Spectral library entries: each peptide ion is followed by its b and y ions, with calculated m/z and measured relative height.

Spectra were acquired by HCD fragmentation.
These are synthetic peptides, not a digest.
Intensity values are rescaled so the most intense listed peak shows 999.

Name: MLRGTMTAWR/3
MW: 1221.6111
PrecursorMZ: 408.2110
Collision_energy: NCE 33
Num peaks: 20
175.119 699 y1
201.120 50 b3++
216.621 20 y3++
229.631 30 b4++
245.132 30 b2
280.155 20 b5++
361.198 659 y2
396.199 20 b7++
401.233 60 b3
432.235 889 y3
458.254 30 b4
489.751 120 y8++
533.283 999 y4
546.293 609 y9++
559.302 440 b5
664.324 100 y5
690.343 230 b6
765.371 10 y6
791.390 30 b7
822.393 60 y7

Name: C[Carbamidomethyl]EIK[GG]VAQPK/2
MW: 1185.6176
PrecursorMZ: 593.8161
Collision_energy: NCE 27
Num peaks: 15
147.113 90 y1
244.166 999 y2
290.081 719 b2
372.224 150 y3
392.737 50 y6++
403.165 260 b3
443.261 410 y4
449.279 280 y7++
542.330 490 y5
645.302 120 b4
744.371 200 b5
784.468 749 y6
815.408 130 b6
897.552 609 y7
943.467 360 b7

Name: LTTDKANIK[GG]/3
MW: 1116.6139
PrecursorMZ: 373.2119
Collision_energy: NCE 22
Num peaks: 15
187.624 10 y2++
215.139 729 b2
261.156 869 y1
344.211 30 y5++
374.240 210 y2
401.725 90 y6++
452.248 999 y7++
488.283 70 y3
502.772 899 y8++
559.309 70 b5
687.415 130 y5
744.389 300 b7
802.442 250 y6
857.473 30 b8
903.489 30 y7

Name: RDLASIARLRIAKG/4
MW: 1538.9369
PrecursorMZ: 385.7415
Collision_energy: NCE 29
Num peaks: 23
204.134 45 y2
272.135 656 b2
275.171 30 y3
333.226 15 y9+++
362.237 89 y10+++
384.904 134 b10+++
385.219 999 b3
388.255 15 y4
422.598 75 b11+++
423.610 30 y12+++
442.259 15 b8++
442.793 149 y8++
446.277 283 b12+++
456.257 253 b4
488.976 313 b13+++
499.335 179 y9++
542.851 760 y10++
543.289 119 b5
578.370 253 y11++
634.912 45 y12++
656.373 15 b6
657.441 15 y6
692.425 60 y13++

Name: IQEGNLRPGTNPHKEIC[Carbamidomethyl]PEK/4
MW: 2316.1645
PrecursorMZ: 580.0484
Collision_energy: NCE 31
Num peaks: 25
147.113 110 y1
242.150 150 b2
276.155 10 y2
373.208 120 y3
452.234 20 y7++
502.917 10 y13+++
520.763 20 y8++
533.239 40 y4
554.951 10 y14+++
569.290 120 y9++
592.646 20 y15+++
630.660 20 y16+++
646.323 40 y5
649.667 260 y17+++
692.681 999 y18+++
724.360 80 b19+++
735.367 559 y19+++
753.872 100 y13++
775.365 100 y6
831.923 10 y14++
903.460 140 y7
973.997 60 y17++
1038.518 20 y18++
1040.519 30 y8
1137.572 10 y9